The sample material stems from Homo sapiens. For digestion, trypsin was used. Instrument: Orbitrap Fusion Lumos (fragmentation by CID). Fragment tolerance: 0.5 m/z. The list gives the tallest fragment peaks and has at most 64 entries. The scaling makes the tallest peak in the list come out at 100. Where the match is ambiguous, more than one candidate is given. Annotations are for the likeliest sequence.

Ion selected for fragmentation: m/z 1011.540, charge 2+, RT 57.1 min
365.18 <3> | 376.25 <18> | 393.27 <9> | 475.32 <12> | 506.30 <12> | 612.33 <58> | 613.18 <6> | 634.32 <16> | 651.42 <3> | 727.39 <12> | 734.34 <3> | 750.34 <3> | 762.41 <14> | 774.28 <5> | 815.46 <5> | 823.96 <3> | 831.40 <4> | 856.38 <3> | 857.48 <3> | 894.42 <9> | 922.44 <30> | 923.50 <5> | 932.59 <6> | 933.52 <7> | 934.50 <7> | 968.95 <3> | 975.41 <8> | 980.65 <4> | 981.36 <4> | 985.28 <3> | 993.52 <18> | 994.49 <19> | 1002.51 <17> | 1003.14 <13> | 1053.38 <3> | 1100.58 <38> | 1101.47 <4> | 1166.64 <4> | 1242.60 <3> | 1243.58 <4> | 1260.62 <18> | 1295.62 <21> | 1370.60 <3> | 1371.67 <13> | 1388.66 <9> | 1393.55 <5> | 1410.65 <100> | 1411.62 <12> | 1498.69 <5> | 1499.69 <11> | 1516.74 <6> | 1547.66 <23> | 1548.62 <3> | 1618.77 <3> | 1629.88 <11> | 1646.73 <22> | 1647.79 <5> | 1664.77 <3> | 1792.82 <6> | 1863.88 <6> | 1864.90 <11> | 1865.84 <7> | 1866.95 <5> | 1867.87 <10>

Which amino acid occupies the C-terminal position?
K (lysine).

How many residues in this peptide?
The peptide has 12 residues.

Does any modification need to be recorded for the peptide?
Yes, namely a TMT 6/10/11-plex tag on the N-terminus, carbamidomethylation on C5 and a TMT 6/10/11-plex tag on K12.

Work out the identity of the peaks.
376.25 = y(1), 475.32 = y(2), 612.33 = y(3), 727.39 = y(4), 856.38 = y(5), 1100.58 = y(7), 1260.62 = y(8), 1388.66 = y(9), 1516.74 = y(10), 1629.88 = y(11), 393.27 = b(1), 506.30 = b(2), 634.32 = b(3), 762.41 = b(4), 922.44 = b(5), 1166.64 = b(7), 1295.62 = b(8), 1410.65 = b(9), 1547.66 = b(10), 1646.73 = b(11), 823.96 = b(11)^2+, 1242.60 = y(8)-H2O, 1243.58 = y(8)-NH3, 1370.60 = y(9)-H2O, 1371.67 = y(9)-NH3, 1498.69 = y(10)-H2O, 1499.69 = y(10)-NH3, 1393.55 = b(9)-NH3, 365.18 = a(1), 734.34 = a(4), 894.42 = a(5), 1618.77 = a(11), 613.18 = y(3) iso1, 923.50 = b(5) iso1, 1101.47 = y(7) iso1, 1411.62 = b(9) iso1, 1548.62 = b(10) iso1, 1647.79 = b(11) iso1

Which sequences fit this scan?
  (+229.16)-YLQQC(+57.02)PFEDHVK(+229.16) [99%]

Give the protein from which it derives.
Albumin (ALB, P02768), residues 54 to 65.

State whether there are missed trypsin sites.
Missed sites: 0.

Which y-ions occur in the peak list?
y1, y2, y3, y4, y5, y7, y8, y9, y10 and y11.